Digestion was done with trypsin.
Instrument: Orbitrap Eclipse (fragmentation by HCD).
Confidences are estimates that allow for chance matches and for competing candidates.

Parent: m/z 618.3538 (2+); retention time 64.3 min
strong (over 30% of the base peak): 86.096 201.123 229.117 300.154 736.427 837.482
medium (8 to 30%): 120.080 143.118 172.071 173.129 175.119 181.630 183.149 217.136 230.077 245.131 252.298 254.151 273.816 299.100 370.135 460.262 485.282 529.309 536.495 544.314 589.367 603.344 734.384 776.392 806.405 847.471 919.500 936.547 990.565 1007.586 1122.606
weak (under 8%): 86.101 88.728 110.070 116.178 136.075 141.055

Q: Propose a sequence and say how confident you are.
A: IDAVTFSTLIR
Estimated confidence: 99%

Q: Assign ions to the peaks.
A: 837.482 (y7) | 300.154 (b3) | 229.117 (b2) | 201.123 (a2) | 86.096 (imm. L/I) | 736.427 (y6) | 990.565 (y9-17) | 175.119 (y1) | 1007.586 (y9) | 120.080 (imm. F) | 589.367 (y5) | 936.547 (y8) | 1122.606 (y10) | 460.262 (y8-17^2)